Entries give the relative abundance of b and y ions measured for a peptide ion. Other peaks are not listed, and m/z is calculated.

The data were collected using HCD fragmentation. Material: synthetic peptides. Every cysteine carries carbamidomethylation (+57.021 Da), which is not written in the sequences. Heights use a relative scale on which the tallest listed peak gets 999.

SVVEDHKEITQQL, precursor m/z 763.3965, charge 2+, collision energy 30
132.102	83	y1
187.108	999	b2
260.160	489	y2
286.176	317	b3
388.219	75	y3
415.219	41	b4
489.267	121	y4
519.267	39	b9²⁺
530.246	64	b5
556.291	38	y9²⁺
569.791	38	b10²⁺
620.812	58	y10²⁺
633.820	268	b11²⁺
667.305	189	b6
670.346	277	y11²⁺
697.849	409	b12²⁺
795.400	171	b7
859.488	172	y7
924.442	339	b8
996.547	189	y8
1037.526	533	b9
1111.574	135	y9
1138.574	210	b10
1240.617	112	y10
1266.632	342	b11
1339.685	100	y11

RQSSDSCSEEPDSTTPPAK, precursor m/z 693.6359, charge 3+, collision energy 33
147.113	38	y1
218.150	18	y2
285.167	43	b2
287.633	15	b5²⁺
315.203	106	y3
331.149	81	b6²⁺
372.199	33	b3
411.164	23	b7²⁺
412.255	999	y4
454.680	15	b8²⁺
457.235	477	y9²⁺
459.231	38	b4
513.303	113	y5
519.201	23	b9²⁺
574.258	256	b5
583.723	21	b10²⁺
614.351	63	y6
661.290	190	b6
701.383	219	y7
816.410	164	y8
821.321	326	b7
908.353	184	b8
913.463	942	y9
1037.395	322	b9
1042.505	120	y10
1166.438	410	b10
1171.548	34	y11
1258.580	21	y12
1378.518	6	b12

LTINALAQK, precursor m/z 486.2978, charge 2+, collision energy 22
147.113	94	y1
215.139	839	b2
265.668	1	y5²⁺
275.171	60	y2
322.690	3	y6²⁺
328.223	17	b3
346.208	180	y3
379.232	394	y7²⁺
429.756	110	y8²⁺
442.266	57	b4
459.293	160	y4
513.303	52	b5
530.330	203	y5
626.387	23	b6
644.373	634	y6
697.424	10	b7
757.457	999	y7
825.483	18	b8
858.504	286	y8

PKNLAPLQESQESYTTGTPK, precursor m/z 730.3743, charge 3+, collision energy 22
226.155	75	b2
244.166	278	y2
340.198	19	b3
345.213	92	y3
402.235	65	y4
431.761	154	b8²⁺
453.282	107	b4
492.238	13	y9²⁺
496.282	195	b9²⁺
503.282	87	y5
524.319	791	b5
539.798	165	b10²⁺
556.267	60	y10²⁺
599.783	65	y11²⁺
603.828	212	b11²⁺
604.330	293	y6
664.304	57	y12²⁺
668.349	371	b12²⁺
711.865	155	b13²⁺
728.334	120	y13²⁺
734.456	129	b7
767.393	214	y7
784.876	65	y14²⁺
793.396	87	b14²⁺
833.402	999	y15²⁺
843.920	50	b15²⁺
854.425	481	y8
862.515	67	b8
868.921	188	y16²⁺
894.444	19	b16²⁺
922.955	51	b17²⁺
973.479	181	b18²⁺
982.484	18	y18²⁺
983.468	417	y9
991.557	92	b9
1078.589	47	b10
1111.527	147	y10
1198.559	166	y11
1327.601	132	y12

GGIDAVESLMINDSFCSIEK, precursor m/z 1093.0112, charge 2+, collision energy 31
147.113	91	y1
228.134	237	b3
276.155	195	y2
343.161	368	b4
414.198	408	b5
476.271	345	y4
513.267	206	b6
636.302	442	y5
642.309	59	b7
729.341	62	b8
783.371	308	y6
870.403	422	y7
985.430	193	y8
1099.472	999	y9
1212.557	631	y10
1343.597	747	y11
1456.681	219	y12
1543.713	452	y13
1672.756	322	y14

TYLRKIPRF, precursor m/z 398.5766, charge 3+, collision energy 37
166.086	105	y1
210.124	34	y3²⁺
265.118	71	b2
322.187	54	y2
330.713	10	y5²⁺
388.245	36	b6²⁺
408.764	87	y6²⁺
419.240	877	y3
465.306	999	y7²⁺
532.324	169	y4
534.303	31	b4
546.837	681	y8²⁺
660.419	307	y5
662.398	140	b5

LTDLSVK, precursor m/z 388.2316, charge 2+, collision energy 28
147.113	82	y1
215.139	139	b2
246.181	93	y2
330.166	41	b3
331.690	12	y6²⁺
333.213	139	y3
446.297	194	y4
561.324	643	y5
662.372	999	y6

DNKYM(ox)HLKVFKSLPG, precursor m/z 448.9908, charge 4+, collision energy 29
173.092	999	y2
230.077	67	b2
251.155	17	y5²⁺
261.121	116	b4²⁺
286.176	16	y3
358.172	15	b3
403.169	46	b6²⁺
438.271	14	y8²⁺
459.711	21	b7²⁺
474.252	44	b11³⁺
479.264	40	y12³⁺
494.813	16	y9²⁺
501.303	63	y5
503.262	81	b12³⁺
521.235	36	b4
521.962	113	y13³⁺
523.758	39	b8²⁺
540.957	201	b13³⁺
559.976	52	y14³⁺
563.343	42	y10²⁺
573.292	41	b9²⁺
573.308	41	b14³⁺
636.860	20	y11²⁺
646.826	42	b10²⁺
648.372	46	y6
710.874	69	b11²⁺
718.392	20	y12²⁺
747.440	20	y7
754.390	59	b12²⁺
805.330	26	b6
918.414	23	b7

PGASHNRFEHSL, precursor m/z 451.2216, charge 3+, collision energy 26
110.071	131	imm(H)
132.102	147	y1
155.081	113	b2
219.134	250	y2
226.119	49	b3
356.193	61	y3
451.728	379	y7²⁺
498.736	227	b9²⁺
520.257	74	y8²⁺
563.773	76	y9²⁺
567.265	303	b10²⁺
599.292	179	y10²⁺
627.802	999	y11²⁺
632.304	70	y5
996.465	72	b9

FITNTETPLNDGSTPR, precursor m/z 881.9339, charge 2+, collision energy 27
175.119	9	y1
261.160	185	b2
272.172	86	y2
362.207	69	b3
373.219	36	y3
476.250	32	b4
478.743	30	y9²⁺
517.273	142	y5
577.298	71	b5
632.300	62	y6
644.312	24	y12²⁺
701.334	8	y13²⁺
706.341	37	b6
746.343	70	y7
751.858	42	y14²⁺
807.388	40	b7
808.400	9	y15²⁺
859.427	42	y8
956.480	999	y9
1057.527	469	y10
1186.570	297	y11
1287.618	169	y12
1401.661	132	y13
1502.708	180	y14

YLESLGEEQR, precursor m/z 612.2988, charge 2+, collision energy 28
175.119	47	y1
277.155	627	b2
303.178	109	y2
309.646	2	y5²⁺
366.188	30	y6²⁺
406.197	141	b3
409.704	5	y7²⁺
432.220	101	y3
474.225	14	y8²⁺
493.229	81	b4
530.767	26	y9²⁺
561.263	96	y4
606.313	25	b5
618.284	859	y5
663.335	5	b6
731.368	235	y6
792.377	2	b7
818.400	629	y7
947.443	999	y8
1060.527	98	y9

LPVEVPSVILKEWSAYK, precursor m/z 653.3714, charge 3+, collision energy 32
147.113	121	y1
211.144	193	b2
310.176	110	y2
310.213	28	b3
381.213	21	y3
439.255	51	b4
456.235	40	y7²⁺
468.245	60	y4
512.777	65	y8²⁺
538.324	82	b5
618.853	34	y10²⁺
654.325	92	y5
662.369	20	y11²⁺
710.895	999	y12²⁺
722.408	37	b7
760.430	231	y13²⁺
783.367	204	y6
821.477	122	b8
824.951	442	y14²⁺
874.485	352	y15²⁺
911.462	226	y7
923.011	99	y16²⁺
934.561	52	b9
1024.546	179	y8
1137.630	96	y9
1323.731	21	y11
1420.783	139	y12